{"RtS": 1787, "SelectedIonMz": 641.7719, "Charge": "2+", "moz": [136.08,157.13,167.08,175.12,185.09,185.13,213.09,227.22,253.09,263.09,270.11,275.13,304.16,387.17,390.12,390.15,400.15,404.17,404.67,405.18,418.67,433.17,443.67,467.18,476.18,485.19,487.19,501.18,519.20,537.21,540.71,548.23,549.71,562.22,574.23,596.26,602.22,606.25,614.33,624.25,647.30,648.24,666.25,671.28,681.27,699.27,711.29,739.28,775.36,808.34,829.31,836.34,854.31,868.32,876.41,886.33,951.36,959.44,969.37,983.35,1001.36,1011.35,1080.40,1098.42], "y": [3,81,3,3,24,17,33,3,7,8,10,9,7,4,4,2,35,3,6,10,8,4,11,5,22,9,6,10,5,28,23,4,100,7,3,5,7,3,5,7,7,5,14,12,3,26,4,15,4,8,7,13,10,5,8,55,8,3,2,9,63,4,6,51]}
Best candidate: ALPDGYEHHDE
Probability: 99%
Close rivals: -
Formula: C55H75N15O21
Precursor error: +2.4 ppm
Matched intensity: 76%
Backbone bonds with an ion: 9 of 10
Source protein: Cytochrome c oxidase subunit 6A1, mitochondrial isoform X1 (cox6a1, A0AC58G6A6)
Species: Danio rerio
Specificity: one end was not made by the enzyme
Order not fixed by the main ion series: D10-E11
Annotated peaks: 136.08 (imm. Y); 157.13 (a2); 185.09 (int PD-CO); 185.13 (b2); 213.09 (int PD); 253.09 (int HD); 263.09 (y2); 270.11 (int PDG); 275.13 (int HH); 390.15 (int HHD); 400.15 (y3); 404.17 (int EHH); 433.17 (int PDGY); 443.67 (y7²⁺); 487.19 (int GYEH); 501.18 (y8²⁺); 519.20 (y4-H2O); 537.21 (y4); 540.71 (y9-H2O²⁺); 549.71 (y9²⁺); 562.22 (int PDGYE); 606.25 (y10²⁺); 648.24 (y5-H2O); 666.25 (y5); 699.27 (int PDGYEH); 829.31 (y6); 868.32 (y7-H2O); 886.33 (y7); 983.35 (y8-H2O); 1001.36 (y8); 1080.40 (y9-H2O); 1098.42 (y9)

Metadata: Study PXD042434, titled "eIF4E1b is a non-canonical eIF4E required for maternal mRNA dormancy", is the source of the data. Sample organism: Danio rerio. Anti-GFP agarose immunoprecipitation from oocyte or embryo lysates, on-bead tryptic digestion; nanoLC (PepMap C18, 120 min gradient) on Orbitrap Exploris 480 or Orbitrap Eclipse with FAIMS, data-dependent acquisition. The sample was digested using trypsin. Precursor fragmentation: HCD.